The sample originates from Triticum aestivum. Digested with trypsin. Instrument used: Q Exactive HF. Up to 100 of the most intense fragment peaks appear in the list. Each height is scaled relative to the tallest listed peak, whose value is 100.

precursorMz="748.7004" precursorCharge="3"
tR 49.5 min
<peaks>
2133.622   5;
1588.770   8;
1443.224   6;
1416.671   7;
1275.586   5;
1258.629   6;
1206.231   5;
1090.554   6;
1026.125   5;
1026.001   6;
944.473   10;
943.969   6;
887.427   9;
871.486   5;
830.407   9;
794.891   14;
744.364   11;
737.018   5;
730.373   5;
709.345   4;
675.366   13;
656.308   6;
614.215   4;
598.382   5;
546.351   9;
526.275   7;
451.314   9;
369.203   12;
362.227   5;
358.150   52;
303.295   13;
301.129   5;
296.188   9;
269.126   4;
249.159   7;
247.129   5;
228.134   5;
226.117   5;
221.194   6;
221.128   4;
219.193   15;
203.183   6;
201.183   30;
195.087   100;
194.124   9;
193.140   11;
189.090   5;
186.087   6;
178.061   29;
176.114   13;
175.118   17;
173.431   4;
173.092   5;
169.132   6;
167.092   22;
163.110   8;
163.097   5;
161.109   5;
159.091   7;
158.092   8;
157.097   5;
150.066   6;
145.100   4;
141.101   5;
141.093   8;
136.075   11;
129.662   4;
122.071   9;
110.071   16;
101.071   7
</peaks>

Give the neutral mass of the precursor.
Mass (neutral) 2243.079 Da, computed as (m/z − 1.00728) × 3.

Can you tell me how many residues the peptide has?
Peptide length = 17 residues.

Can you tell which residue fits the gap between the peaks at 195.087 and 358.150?
Observed difference: 163.063. Matching residue: tyrosine (Y). Residue mass: 163.063.

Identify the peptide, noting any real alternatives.
#1 GHYLNATAGTC[+45.9877]EEMIK[+304.2054]R (confident, 99%)

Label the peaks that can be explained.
[(175.118, "y1"), (1258.629, "y7"), (1416.671, "y9"), (744.364, "y10^2+"), (1588.770, "y11"), (794.891, "y11^2+"), (830.407, "y12^2+"), (887.427, "y13^2+"), (943.969, "y14^2+"), (195.087, "b2"), (358.150, "b3"), (656.308, "b6"), (158.092, "y1-NH3"), (167.092, "a2"), (173.092, "internal AT"), (186.087, "internal NA"), (228.134, "internal LN"), (301.129, "internal HY"), (110.071, "immonium H"), (136.075, "immonium Y"), (944.473, "y14^2+ iso1")]

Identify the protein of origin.
Ribulose bisphosphate carboxylase large chain (rbcL, P11383), residues 237 to 253; number of other genes with the same peptide: 6.